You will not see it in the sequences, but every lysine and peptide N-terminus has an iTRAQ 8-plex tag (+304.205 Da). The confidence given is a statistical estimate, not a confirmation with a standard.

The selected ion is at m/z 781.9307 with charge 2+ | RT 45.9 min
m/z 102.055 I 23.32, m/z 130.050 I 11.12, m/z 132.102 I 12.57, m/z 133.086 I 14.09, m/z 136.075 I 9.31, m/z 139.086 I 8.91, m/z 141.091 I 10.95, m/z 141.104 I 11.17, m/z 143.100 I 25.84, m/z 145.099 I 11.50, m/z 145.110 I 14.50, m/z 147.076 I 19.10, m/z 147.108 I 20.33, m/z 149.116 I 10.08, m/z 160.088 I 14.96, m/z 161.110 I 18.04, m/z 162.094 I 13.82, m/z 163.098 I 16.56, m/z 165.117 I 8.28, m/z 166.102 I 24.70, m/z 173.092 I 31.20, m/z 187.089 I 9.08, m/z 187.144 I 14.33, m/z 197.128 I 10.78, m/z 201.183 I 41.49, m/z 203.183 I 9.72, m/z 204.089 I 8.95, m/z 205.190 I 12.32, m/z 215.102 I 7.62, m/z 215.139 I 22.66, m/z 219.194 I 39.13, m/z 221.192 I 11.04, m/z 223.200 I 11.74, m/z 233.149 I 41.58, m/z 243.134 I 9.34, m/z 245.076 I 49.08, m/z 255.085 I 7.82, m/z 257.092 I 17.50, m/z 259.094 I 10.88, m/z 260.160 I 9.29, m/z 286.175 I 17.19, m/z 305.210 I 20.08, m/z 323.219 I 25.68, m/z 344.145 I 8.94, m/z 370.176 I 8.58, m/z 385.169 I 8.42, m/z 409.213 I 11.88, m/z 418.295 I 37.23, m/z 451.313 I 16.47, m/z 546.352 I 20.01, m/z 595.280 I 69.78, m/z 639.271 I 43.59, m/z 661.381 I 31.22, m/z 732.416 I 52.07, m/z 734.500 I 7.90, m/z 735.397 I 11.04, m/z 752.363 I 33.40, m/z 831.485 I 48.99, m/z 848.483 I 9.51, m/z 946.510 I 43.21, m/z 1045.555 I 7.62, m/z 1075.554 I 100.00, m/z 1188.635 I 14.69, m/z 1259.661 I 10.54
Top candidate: LQDAVDELAATI (high)
Chemical formula: C61[13C]7H115N16[15N]O24
Monoisotopic mass: 1561.8506 Da
Error: -2.4 ppm
Intensity explained: 37%
Bonds covered: 10 of 11
Species: Acanthochromis polyacanthus
Order not fixed by the main ion series: none
Explained peaks: 102.055: immonium E, 132.102: y1, 215.139: y2-H2O, 233.149: y2, 286.175: y3-H2O, 305.210: intact tag, 344.145: internal VDE, 418.295: b1, 546.352: b2, 661.381: b3, 732.416: b4, 831.485: b5, 946.510: b6, 1075.554: b7, 1188.635: b8

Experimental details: Origin (species): Acanthochromis polyacanthus. The sample: material: whole brain; time: juvenile, 5 weeks old; extract: protein, tryptic peptides, SCX fractionated; mixed channels: control and elevated CO2 (short-term, long-term, inter-generational) for sensitive and tolerant parental phenotypes. Protease used: trypsin. The experiment used Q Exactive HF as its mass spectrometer.